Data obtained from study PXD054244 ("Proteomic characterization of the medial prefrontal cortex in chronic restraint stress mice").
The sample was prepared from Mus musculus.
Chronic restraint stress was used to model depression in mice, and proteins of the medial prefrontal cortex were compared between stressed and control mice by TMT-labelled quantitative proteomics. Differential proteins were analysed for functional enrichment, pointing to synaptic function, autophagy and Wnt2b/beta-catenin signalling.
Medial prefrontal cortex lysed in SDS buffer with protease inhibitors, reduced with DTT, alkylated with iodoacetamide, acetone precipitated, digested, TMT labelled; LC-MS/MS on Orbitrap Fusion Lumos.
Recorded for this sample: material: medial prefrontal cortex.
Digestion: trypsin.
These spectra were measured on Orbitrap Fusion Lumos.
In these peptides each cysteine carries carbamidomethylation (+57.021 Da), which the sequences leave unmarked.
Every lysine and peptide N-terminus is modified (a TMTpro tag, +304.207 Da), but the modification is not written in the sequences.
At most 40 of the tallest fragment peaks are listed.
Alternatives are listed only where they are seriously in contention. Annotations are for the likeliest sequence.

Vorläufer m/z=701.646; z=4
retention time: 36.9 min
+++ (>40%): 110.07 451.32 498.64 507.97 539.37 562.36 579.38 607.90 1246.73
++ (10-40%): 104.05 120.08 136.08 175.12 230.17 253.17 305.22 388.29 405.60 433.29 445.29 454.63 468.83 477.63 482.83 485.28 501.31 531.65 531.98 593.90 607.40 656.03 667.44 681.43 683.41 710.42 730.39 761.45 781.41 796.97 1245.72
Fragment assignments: y1 451.32 | y2 579.38 | y3 710.42 | b2²⁺ 433.29 | b3²⁺ 482.83 | b4²⁺ 539.37 | b5²⁺ 607.90 | b5³⁺ 405.60 | b6²⁺ 681.43 | b6³⁺ 454.63 | b7²⁺ 761.45 | b7³⁺ 507.97 | b8²⁺ 796.97 | b8³⁺ 531.65 | y2-NH3 562.36 | immonium M 104.05 | immonium H 110.07 | immonium F 120.08 | cleaved tag 305.22
Match: KQVLHFCALGSDEMQK
Certainty: 0.99
Chemical formula: C105[13C]21H206N26[15N]6O34S2
Bond coverage: 10 of 15
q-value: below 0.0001
Protein's organism: Mus musculus
Order not fixed by the main ion series: K1-Q2, L9-E13